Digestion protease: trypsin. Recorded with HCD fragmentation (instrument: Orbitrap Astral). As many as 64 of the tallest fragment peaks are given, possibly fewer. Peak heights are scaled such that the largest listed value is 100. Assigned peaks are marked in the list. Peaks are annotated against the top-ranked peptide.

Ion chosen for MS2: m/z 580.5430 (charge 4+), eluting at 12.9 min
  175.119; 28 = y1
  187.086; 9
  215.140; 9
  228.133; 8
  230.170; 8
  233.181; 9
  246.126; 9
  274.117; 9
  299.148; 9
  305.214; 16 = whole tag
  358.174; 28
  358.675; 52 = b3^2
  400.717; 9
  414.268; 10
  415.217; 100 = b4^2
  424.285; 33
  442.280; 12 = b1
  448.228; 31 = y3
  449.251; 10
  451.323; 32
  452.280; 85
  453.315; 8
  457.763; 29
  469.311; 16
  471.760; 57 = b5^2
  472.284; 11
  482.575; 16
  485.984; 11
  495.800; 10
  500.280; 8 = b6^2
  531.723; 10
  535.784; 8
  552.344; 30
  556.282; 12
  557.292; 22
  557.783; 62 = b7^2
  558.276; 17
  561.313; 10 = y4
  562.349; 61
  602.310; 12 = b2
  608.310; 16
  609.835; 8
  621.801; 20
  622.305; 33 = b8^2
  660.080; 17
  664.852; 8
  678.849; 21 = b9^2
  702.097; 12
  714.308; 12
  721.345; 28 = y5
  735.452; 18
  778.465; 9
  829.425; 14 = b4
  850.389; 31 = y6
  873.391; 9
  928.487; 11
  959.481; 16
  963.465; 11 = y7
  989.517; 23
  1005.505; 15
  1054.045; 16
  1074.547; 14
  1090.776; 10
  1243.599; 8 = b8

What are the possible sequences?
* [TMTpro]-HC[Carbamidomethyl]NLLGDELLEC[Carbamidomethyl]LSWR: 0.99

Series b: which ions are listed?
b1, b2, b3, b4, b5, b6, b7, b8 and b9.

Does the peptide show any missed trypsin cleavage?
There are none.

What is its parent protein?
RAB7A-interacting MON1-CCZ1 complex subunit 1 (RIMOC1, A6NDU8), residues 119 to 134.